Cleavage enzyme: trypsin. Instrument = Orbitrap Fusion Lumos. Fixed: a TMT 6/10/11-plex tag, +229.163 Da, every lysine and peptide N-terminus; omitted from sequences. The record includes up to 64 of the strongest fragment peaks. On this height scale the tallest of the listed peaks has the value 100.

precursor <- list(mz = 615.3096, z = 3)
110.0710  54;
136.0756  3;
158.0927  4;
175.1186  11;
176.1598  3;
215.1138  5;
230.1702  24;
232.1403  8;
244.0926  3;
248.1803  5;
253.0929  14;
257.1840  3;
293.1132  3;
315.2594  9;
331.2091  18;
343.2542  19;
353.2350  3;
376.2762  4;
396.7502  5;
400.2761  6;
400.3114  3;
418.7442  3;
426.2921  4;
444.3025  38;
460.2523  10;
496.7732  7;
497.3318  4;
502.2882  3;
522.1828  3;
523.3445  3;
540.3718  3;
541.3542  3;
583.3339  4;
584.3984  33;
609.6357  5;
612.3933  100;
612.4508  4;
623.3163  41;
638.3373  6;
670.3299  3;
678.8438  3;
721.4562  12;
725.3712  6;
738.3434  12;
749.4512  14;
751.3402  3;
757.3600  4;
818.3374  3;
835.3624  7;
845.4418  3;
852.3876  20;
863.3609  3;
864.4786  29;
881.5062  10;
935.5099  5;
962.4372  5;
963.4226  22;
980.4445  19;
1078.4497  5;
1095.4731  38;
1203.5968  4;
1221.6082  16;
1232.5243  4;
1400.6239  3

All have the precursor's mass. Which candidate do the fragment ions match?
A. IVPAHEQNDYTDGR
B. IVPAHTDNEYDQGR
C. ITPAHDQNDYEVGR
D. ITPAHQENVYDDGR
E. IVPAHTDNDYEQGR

ITPAHDQNDYEVGR, labeled C. Matches (b and y ions) = 4 for A, 4 for B, 21 for C, 11 for D and 4 for E.

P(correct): 0.99
Assigned peaks:
110.0710: imm H
136.0756: imm Y
158.0927: y1-NH3
175.1186: y1
215.1138: y2-NH3
230.1702: whole tag
232.1403: y2
244.0926: DQ internal
253.0929: HD internal
293.1132: YE internal
315.2594: a1
331.2091: y3
343.2542: b1
426.2921: b2-H2O
444.3025: b2
460.2523: y4
496.7732: b7²⁺
522.1828: NDYE internal
523.3445: b3-H2O
541.3542: b3
584.3984: a4
609.6357: parent-NH3³⁺
612.3933: b4
623.3163: y5
721.4562: a5
738.3434: y6
749.4512: b5
751.3402: y13²⁺
757.3600: b11²⁺
835.3624: y7-NH3
852.3876: y7
864.4786: b6
962.4372: y8-H2O
963.4226: y8-NH3
980.4445: y8
1078.4497: y9-NH3
1095.4731: y9
1203.5968: b9-H2O
1221.6082: b9
1232.5243: y10
1400.6239: y12